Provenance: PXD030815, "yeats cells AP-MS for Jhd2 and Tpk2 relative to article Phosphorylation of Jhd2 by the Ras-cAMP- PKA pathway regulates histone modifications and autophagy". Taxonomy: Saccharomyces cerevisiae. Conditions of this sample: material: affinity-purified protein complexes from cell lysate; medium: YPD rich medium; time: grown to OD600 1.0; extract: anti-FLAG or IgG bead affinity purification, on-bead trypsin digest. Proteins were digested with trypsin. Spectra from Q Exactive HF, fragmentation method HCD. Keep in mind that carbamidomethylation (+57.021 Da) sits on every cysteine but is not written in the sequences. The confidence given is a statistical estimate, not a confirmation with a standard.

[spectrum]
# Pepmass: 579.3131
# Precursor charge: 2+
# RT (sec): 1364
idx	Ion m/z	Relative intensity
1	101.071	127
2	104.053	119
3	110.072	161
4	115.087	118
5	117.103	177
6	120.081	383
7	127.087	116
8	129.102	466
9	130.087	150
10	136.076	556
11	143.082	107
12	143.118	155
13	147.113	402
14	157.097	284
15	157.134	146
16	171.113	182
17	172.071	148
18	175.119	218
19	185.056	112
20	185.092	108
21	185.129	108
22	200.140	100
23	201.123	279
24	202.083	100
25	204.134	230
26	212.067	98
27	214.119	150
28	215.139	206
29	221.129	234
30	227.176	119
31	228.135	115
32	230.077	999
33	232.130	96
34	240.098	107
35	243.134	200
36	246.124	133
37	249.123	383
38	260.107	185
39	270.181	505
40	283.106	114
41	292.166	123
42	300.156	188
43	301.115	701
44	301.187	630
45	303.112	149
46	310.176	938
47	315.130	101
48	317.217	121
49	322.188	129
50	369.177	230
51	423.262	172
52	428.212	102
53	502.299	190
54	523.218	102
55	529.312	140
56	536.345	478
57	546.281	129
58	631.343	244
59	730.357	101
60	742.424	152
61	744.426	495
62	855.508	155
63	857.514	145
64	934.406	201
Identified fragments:
147.113  y1 +K
204.134  y2 +G
317.217  y3 +L
502.299  y5 +AN
631.343  y6 +E
744.426  y7 +I
857.514  y8 +I
230.077  b2 +DN
301.115  b3 +A
129.102  y1-H2O
130.087  y1-NH3
212.067  b2-H2O
283.106  b3-H2O
202.083  a2
315.130  int EAN
428.212  int IEAN
Rank 1: DNAIIEANLGK 99%
Modifications: none
Intensity explained: 31%
Cleavages seen: 8 of 10
Order not fixed by the main ion series: D1-N2, A7-N8